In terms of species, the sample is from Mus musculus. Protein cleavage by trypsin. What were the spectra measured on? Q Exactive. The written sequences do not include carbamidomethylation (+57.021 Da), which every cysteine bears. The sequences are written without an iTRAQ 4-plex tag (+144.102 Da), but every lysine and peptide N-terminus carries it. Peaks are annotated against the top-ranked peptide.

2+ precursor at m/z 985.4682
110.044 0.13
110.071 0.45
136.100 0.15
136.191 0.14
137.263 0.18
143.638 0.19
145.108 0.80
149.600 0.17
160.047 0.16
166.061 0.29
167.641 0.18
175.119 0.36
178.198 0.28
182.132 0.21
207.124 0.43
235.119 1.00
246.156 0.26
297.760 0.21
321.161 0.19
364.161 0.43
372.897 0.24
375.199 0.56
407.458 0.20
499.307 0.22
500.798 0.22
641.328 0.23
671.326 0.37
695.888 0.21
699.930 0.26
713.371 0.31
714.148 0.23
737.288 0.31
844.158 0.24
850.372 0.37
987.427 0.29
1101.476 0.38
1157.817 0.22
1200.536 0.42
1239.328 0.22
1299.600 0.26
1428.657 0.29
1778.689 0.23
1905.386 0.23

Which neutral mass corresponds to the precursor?
Take the m/z, subtract 1.00728, multiply what remains by 2, and you get 1968.922 Da.

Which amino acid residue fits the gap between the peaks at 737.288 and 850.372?
They sit 113.084 apart, and that matches leucine or isoleucine (L/I) (residue mass 113.084).

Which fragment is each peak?
175.12 -> y1, 246.16 -> y2, 375.20 -> y3, 737.29 -> y6, 850.37 -> y7, 987.43 -> y8, 1101.48 -> y9, 1200.54 -> y10, 1299.60 -> y11, 1428.66 -> y12, 671.33 -> b4, 364.16 -> int(PHE), 110.07 -> imm. H, 145.11 -> intact tag

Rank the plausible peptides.
YPHEVVNHLSCDEAR
Estimated confidence: firm

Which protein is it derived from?
Sperm acrosome-associated protein 9 (Spaca9, Q7TPM5), residues 117 to 131.

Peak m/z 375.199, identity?
The peak at m/z 375.199 is assigned to y3, which represents the last 3 residues (EAR), charge 1+.